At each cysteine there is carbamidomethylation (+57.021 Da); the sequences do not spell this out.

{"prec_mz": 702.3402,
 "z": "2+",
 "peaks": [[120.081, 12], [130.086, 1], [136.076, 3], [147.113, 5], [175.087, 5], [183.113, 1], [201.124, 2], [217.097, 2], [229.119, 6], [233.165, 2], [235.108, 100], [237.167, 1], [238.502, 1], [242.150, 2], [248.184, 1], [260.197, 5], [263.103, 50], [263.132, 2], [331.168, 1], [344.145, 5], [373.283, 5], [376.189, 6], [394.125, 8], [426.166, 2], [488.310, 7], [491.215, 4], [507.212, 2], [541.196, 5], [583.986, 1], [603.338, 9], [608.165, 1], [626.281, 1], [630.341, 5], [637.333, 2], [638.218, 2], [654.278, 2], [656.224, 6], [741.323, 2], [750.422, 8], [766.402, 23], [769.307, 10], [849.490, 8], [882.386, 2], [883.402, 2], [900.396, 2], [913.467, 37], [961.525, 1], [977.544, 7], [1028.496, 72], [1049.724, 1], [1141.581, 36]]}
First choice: DFLDFYDDLLK
Estimated confidence: 99%
Mods: none | Formula: C67H94N12O21 | Calculated monoisotopic mass: 1402.6656 Da | Source protein: Uncharacterized protein LOC113507617 (LOC113507617, A0A7E5X1D7) | Species: Trichoplusia ni | Neutral mass: 1402.666 Da | Residues the ladder does not order: D1-F2
Ions assigned: 120.081 -> imm F | 130.086 -> y1-NH3 | 136.076 -> imm Y | 147.113 -> y1 | 201.124 -> internal LD-CO | 229.119 -> internal LD | 235.108 -> a2 | 260.197 -> y2 | 263.103 -> b2 | 344.145 -> internal DDL | 373.283 -> y3 | 376.189 -> b3 | 394.125 -> internal YDD | 426.166 -> internal DFY | 488.310 -> y4 | 491.215 -> b4 | 507.212 -> internal YDDL | 541.196 -> internal DFYD | 603.338 -> y5 | 766.402 -> y6 | 913.467 -> y7 | 1028.496 -> y8 | 1141.581 -> y9

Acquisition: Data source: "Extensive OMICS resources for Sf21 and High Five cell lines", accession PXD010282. Species listed for the study: Spodoptera frugiperda and Trichoplusia ni. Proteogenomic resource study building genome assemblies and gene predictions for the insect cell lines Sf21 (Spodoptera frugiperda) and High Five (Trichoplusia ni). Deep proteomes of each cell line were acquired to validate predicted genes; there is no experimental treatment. The sample: strain: High Five; material: cells; extract: tryptic peptides, high pH reversed-phase prefractionated; method: MaxQuant Andromeda peak list, HCD FTMS. Digestion protease: trypsin. The peak lists were processed by MaxQuant, which moves fragments of known charge to their 1+ m/z.